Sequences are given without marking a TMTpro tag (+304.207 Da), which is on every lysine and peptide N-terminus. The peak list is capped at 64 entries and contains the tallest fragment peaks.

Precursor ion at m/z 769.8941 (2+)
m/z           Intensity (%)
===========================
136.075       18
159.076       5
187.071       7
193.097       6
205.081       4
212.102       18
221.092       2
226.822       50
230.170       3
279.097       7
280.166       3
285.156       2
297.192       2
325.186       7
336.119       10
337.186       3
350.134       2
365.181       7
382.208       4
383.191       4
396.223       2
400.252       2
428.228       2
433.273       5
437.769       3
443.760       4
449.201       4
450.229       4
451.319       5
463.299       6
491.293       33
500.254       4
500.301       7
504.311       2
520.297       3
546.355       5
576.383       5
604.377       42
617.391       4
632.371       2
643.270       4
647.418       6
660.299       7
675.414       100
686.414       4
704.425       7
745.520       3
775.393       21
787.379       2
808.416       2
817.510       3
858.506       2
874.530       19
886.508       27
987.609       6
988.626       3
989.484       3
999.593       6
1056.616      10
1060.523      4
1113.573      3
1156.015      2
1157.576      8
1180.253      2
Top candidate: WLAPNLGYDAD
Probability: 99%
Runners-up: none
Modified residues: only the fixed ones
Elemental formula: C65[13C]7H104N14[15N]2O21
Error: -0.1 ppm
Explained intensity: 60%
Backbone bonds with an ion: 7 of 10
Order not fixed by the main ion series: P4-N5, Y8-D9, A10-D11
Marked peaks: 205.081 = y2; 491.293 = b1; 604.377 = b2; 675.414 = b3; 886.508 = b5; 999.593 = b6; 1056.616 = b7; 187.071 = y2-18; 463.299 = a1; 576.383 = a2; 647.418 = a3; 193.097 = internal-GY-28; 212.102 = internal-PN; 221.092 = internal-GY; 279.097 = internal-YD; 285.156 = internal-NLG; 325.186 = internal-PNL; 336.119 = internal-GYD; 350.134 = internal-YDA; 382.208 = internal-PNLG; 396.223 = internal-LAPN; 449.201 = internal-LGYD; 660.299 = internal-PNLGYD; 136.075 = immonium Y
Further peaks fit a co-eluting peptide: QIASLGIYPAVDPLDSTSR (3+), giving 450.229 = y4; 546.355 = b2; 617.391 = b3; 704.425 = b4; 775.393 = y7; 817.510 = b5; 874.530 = b6; 987.609 = b7; 989.484 = y9; 1060.523 = y10; 1157.576 = y11

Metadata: Proteins were digested with trypsin. Instrument = Orbitrap Fusion Lumos.